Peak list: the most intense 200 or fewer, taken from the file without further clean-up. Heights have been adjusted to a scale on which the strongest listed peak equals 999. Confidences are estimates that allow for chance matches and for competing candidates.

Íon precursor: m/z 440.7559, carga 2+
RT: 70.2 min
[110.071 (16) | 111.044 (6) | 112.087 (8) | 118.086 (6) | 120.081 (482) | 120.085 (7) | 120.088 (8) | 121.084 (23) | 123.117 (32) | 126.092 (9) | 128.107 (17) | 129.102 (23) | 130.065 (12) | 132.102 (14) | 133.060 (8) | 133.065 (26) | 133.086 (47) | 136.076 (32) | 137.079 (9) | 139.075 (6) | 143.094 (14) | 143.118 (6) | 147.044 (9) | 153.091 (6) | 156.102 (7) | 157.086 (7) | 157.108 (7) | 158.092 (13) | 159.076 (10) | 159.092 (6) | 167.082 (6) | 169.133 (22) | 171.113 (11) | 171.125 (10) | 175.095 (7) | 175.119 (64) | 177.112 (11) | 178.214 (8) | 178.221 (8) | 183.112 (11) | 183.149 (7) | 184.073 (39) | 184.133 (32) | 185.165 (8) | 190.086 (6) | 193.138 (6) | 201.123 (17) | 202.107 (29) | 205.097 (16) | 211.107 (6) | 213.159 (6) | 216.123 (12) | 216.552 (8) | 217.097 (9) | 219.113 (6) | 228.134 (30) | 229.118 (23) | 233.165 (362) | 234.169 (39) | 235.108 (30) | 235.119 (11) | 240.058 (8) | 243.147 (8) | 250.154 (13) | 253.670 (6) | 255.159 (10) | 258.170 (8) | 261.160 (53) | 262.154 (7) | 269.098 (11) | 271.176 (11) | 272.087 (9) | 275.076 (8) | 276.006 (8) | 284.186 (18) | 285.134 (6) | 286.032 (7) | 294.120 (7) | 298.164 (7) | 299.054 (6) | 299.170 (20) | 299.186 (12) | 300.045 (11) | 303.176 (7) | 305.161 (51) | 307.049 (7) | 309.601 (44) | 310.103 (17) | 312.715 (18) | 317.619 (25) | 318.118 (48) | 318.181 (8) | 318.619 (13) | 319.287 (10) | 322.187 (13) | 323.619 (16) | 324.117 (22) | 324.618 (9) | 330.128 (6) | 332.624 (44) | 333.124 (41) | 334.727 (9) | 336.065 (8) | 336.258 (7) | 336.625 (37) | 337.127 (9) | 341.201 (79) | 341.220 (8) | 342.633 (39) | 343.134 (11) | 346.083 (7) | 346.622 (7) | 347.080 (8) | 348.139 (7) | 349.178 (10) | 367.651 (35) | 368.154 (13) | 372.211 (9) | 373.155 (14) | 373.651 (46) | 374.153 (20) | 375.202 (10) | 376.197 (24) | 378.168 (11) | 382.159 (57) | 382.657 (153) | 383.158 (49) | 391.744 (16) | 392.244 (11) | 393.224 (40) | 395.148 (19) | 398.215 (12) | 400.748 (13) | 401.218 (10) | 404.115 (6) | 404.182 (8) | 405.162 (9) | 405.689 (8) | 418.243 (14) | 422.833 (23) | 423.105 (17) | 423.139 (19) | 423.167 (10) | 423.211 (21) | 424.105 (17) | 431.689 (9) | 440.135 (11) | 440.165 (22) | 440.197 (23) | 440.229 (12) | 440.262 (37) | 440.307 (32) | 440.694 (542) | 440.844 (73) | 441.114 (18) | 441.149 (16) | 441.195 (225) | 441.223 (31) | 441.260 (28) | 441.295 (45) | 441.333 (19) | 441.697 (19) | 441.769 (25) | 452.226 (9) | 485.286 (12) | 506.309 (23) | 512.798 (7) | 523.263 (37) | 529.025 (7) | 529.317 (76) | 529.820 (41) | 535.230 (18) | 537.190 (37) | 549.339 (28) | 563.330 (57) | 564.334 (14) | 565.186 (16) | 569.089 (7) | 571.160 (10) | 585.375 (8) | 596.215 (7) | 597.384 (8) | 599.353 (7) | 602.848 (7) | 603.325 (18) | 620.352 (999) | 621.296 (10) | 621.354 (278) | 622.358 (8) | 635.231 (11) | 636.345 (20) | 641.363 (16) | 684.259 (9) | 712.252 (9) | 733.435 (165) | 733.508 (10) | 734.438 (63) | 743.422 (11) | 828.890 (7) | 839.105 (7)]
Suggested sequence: FLGGLAFR
Estimated confidence: high
Mods: none
Precursor error: +0.7 ppm
Matched intensity: 44%
Backbone bonds with an ion: 7 of 7
Protein's organism: Homo sapiens
Residues the ladder does not order: none
Peak labels:
175.12: y1
322.19: y2
393.22: y3
506.31: y4
563.33: y5
620.35: y6
733.44: y7
261.16: b2
318.18: b3
375.20: b4
157.11: y1-H2O
158.09: y1-NH3
305.16: y2-NH3
376.20: y3-NH3
603.33: y6-NH3
243.15: b2-H2O
233.17: a2
143.12: internal-LG-CO
171.11: internal-LG
219.11: internal-AF
228.13: internal-LGG
299.17: internal-GGLA
341.22: internal-LGGL
112.09: R-NH3 immonium
120.08: F immonium
121.08: F immonium iso1
234.17: a2 iso1
564.33: y5 iso1
621.35: y6 iso1
622.36: y6 iso2
734.44: y7 iso1

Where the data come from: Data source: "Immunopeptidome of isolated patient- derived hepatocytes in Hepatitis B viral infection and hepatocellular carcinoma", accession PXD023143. Origin (species): Homo sapiens. No enzymatic digestion preceded the measurement of these peptides. Fragment spectra were generated by HCD and measured on Orbitrap Fusion Lumos.